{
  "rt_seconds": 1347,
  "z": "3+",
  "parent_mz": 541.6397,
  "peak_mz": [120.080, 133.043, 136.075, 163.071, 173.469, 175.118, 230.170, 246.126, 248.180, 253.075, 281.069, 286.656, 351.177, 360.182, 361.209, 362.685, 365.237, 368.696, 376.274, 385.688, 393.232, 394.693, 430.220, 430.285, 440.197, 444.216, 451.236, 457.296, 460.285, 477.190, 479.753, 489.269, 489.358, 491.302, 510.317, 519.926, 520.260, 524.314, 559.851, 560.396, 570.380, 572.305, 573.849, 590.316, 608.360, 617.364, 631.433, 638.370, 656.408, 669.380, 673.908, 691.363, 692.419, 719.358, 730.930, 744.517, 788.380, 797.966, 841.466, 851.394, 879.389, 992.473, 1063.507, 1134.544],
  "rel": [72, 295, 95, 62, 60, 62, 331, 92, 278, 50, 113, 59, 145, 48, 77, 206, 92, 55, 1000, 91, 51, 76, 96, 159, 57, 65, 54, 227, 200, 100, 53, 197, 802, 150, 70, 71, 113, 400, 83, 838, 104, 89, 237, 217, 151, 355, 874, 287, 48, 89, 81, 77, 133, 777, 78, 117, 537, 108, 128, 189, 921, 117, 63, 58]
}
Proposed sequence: (tmt)-MQTEC(cam)IAALK(tmt)
Confidence: 0.99
Modified residues: a TMT 6/10/11-plex tag on the N-terminus, carbamidomethylation on C5 and a TMT 6/10/11-plex tag on K10; Elemental formula: C64[13C]8H125N15[15N]2O20S2; Monoisotopic mass: 1621.8937 Da; Intensity explained: 54%; Backbone bonds with an ion: 9 of 9; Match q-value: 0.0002; From protein: Xaa-Pro aminopeptidase (CTHT_0021370, G0S3I4); Protein positions: 298-307; Taxon: Chaetomium thermophilum
Interpreted peaks:
ion	m/z
Imm-C(cam)	133.043
cleaved tag	230.170
b1	361.209
y1	376.274
b2	489.269
y2	489.358
y3	560.396
b3-H2O	572.305
b3	590.316
y4	631.433
a4	691.363
b4	719.358
y5	744.517
a5	851.394
b5	879.389
b6	992.473
b7	1063.507
b8	1134.544

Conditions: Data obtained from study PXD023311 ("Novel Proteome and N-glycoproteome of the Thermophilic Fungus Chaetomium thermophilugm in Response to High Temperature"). The sample is from Thermochaetoides thermophila. The sample: strain: CGMCC 3.17990; material: mycelium; medium: CCM medium; time: 3 days growth; temperature: 30, 50 and 55 °C mixed in one TMT set; fraction: 10. Enzyme: trypsin. Data were collected with HCD fragmentation on Q Exactive Plus.